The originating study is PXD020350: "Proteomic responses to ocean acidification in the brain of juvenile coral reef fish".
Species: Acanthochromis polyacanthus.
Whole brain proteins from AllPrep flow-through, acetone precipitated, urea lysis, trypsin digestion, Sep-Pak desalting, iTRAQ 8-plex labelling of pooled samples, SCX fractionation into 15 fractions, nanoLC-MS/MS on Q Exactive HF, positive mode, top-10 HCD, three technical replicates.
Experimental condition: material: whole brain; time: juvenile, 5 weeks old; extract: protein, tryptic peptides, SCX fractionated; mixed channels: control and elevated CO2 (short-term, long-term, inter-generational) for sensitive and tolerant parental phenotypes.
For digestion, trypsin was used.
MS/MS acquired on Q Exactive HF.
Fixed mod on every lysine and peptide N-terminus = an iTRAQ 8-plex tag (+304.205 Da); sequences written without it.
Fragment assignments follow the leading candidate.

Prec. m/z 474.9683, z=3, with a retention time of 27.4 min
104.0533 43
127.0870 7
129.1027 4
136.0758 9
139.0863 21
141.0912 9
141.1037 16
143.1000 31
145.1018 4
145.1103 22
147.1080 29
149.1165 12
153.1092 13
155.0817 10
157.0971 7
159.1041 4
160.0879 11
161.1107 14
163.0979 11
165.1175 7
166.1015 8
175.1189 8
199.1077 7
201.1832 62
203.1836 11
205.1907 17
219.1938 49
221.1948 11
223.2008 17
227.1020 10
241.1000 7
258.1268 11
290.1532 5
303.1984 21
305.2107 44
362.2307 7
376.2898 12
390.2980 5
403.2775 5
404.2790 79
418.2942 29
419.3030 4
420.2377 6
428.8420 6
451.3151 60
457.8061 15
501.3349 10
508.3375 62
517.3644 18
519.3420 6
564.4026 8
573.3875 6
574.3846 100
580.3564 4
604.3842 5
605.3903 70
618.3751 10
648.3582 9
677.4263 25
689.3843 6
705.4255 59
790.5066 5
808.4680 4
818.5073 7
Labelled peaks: y1 = 451.32 | y2 = 508.34 | y3 = 605.39 | y3(2+) = 303.20 | b1 = 404.28 | b2 = 517.36 | b3 = 574.38 | b4 = 705.43 | b5 = 818.51 | a4 = 677.43 | int(PG-28) = 127.09 | int(PG) = 155.08 | Imm-M = 104.05 | cleaved tag = 305.21
Assignment: VIGMLPGK (almost certain, 99%)
Modified residues: only the fixed ones; Calculated monoisotopic mass: 1421.8890 Da; Error: -4.1 ppm; Backbone bonds with an ion: 7 of 7; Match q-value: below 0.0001; Order taken from the database: none